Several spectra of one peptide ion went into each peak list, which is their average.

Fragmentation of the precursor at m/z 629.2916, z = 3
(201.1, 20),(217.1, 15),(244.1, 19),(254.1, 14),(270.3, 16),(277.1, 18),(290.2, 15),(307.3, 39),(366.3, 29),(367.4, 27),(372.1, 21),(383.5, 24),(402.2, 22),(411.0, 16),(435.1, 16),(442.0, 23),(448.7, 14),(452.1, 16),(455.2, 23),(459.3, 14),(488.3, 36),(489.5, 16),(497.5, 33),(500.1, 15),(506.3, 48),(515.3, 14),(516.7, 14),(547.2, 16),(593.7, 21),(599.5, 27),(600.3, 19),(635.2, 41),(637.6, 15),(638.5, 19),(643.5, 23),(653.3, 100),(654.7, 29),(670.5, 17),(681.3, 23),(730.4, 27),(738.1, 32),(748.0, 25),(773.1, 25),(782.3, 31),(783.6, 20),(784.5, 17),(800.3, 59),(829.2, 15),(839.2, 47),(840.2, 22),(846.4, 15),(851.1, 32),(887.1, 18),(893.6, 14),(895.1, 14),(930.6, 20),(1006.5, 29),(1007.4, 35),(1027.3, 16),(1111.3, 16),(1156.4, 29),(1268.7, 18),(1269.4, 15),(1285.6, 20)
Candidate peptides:
#1 E(-18.01)AAESLFENLFFSEDR | almost certain
Chemical formula: C85H120N20O29; Share of listed intensity explained: 24%; Backbone bonds with an ion: 6 of 15; Stretches of unproven order: E1-A3, E4-F7, E8-L10, S13-E14, D15-R16
What each peak is: 254.1 (b(3)); 290.2 (y(2)); 452.1 (b(5)-H2O); 506.3 (y(4)); 643.5 (y(10)-H2O^2); 653.3 (y(5)); 730.4 (b(7)); 782.3 (y(6)-H2O); 800.3 (y(6)); 1156.4 (y(9))

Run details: This one is from Escherichia coli. Fragmentation type: HCD. MS2 resolution: low (0.5 m/z tolerance).